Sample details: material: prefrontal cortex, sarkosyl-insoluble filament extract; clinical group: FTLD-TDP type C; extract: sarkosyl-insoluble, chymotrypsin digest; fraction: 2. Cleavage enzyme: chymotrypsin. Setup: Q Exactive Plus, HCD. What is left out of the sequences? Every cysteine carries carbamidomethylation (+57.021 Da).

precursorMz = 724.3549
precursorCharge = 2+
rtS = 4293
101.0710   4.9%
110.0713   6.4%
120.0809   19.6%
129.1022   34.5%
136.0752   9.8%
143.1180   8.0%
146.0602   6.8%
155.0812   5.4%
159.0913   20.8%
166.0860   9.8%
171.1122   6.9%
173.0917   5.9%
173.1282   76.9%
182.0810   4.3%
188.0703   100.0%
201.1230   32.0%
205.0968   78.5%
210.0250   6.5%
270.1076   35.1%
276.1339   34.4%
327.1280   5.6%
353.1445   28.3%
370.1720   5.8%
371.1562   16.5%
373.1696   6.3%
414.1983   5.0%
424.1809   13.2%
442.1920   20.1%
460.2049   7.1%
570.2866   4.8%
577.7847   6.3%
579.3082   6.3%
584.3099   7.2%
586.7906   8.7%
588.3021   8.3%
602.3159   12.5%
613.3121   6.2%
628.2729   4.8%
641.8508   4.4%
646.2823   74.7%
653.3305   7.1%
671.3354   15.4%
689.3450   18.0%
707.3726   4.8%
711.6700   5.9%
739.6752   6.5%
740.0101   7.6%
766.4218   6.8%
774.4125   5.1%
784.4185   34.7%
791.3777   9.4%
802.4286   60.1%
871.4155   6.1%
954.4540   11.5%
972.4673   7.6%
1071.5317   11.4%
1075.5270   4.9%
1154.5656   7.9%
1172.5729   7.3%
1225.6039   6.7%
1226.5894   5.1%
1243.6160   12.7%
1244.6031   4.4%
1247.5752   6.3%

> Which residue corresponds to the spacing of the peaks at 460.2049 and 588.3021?
The gap equals 128.0972 and corresponds to lysine (K), which has a residue mass of 128.0950.

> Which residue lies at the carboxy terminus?
That is tryptophan (W).

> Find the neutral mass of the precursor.
The calculation (m/z − 1.00728) × 2 returns 1446.695 Da.

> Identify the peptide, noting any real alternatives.
SLGDSKTIPGDTAW
Confidence: 99%
Close rivals: none found

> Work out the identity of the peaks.
int. LG-CO at 143.1180, int. PG at 155.0812, immonium W at 159.0913, int. LG at 171.1122, int. TA at 173.0917, a2 at 173.1282, b2 at 201.1230, y1 at 205.0968, int. PGD at 270.1076, y2 at 276.1339, int. PGDT at 371.1562, b4 at 373.1696, b5-H2O at 442.1920, b5 at 460.2049, b6-H2O at 570.2866, b12-H2O++ at 577.7847, b12++ at 586.7906, b6 at 588.3021, b13-H2O++ at 613.3121, y6-H2O at 628.2729, y6 at 646.2823, b7-H2O at 671.3354, b7 at 689.3450, b8-H2O at 784.4185, b8 at 802.4286, b11 at 1071.5317, b12-H2O at 1154.5656, b12 at 1172.5729, b13-H2O at 1225.6039, b13-NH3 at 1226.5894, b13 at 1243.6160, y12 at 1247.5752